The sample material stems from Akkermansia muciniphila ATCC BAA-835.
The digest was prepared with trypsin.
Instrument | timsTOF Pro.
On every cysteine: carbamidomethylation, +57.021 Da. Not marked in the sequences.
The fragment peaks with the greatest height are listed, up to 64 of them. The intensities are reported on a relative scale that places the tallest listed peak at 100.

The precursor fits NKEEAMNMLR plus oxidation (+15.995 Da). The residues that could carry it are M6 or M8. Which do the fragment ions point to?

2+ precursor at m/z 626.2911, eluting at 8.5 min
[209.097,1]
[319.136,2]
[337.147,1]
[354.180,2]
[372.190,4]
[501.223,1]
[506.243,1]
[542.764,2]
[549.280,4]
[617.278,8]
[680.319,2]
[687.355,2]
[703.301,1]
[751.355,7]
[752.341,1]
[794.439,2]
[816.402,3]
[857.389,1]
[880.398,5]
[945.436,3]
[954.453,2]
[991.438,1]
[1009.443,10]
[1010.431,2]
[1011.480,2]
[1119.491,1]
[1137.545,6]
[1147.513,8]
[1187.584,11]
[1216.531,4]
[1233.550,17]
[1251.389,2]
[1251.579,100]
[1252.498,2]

M8 carries the modification: NKEEAMNM[Oxidation]LR. Compatible with y4 at 549.280 and b6 at 703.301: M8. Not compatible: M6.

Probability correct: 98%
Annotated peaks:
b3-H2O	354.180
b3	372.190
b4	501.223
y4	549.280
parent-H2O^2+	617.278
y5	680.319
y6-CH4SO	687.355
b6	703.301
y6	751.355
y7-CH4SO	816.402
y7	880.398
y8-CH4SO	945.436
y8-H2O	991.438
y8	1009.443
y9	1137.545
parent	1251.579